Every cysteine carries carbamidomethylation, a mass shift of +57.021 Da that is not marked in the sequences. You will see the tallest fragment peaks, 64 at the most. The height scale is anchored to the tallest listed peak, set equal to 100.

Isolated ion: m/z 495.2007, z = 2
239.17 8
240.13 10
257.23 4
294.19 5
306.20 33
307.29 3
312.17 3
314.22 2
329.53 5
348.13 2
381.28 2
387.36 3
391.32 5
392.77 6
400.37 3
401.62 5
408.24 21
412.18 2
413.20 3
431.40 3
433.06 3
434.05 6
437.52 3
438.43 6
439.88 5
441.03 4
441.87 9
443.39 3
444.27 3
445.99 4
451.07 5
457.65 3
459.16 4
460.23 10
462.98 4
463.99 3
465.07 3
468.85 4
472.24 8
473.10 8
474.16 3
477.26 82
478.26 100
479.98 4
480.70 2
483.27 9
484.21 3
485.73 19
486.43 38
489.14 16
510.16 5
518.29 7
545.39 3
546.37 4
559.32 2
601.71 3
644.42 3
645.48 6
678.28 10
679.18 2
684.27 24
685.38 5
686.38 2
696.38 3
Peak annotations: y2 +MR = 306.20 | y4 +PD = 518.29 | y5 +C = 678.28 | b3 +SSH = 312.17 | b4 +C = 472.24 | b6 +PD = 684.27 | b3-H2O = 294.19 | y6^2 or b7^2 = 408.24 | p-H2O^2 = 486.43 | y5+i = 679.18 | b6+i = 685.38
Assignment: SSHCPDMR
Est. probability: 80%
Other possibilities: QQCTCHVG - 5%
Neutral mass: 988.387 Da

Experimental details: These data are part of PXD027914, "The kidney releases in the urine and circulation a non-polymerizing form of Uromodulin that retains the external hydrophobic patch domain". Species: Homo sapiens. Experimental condition: method: Orbitrap Fusion Lumos, chymotrypsin digest, CID. The proteins had been digested by chymotrypsin. The data were collected using CID fragmentation. Low-resolution MS/MS; allow 0.5 m/z on fragment masses.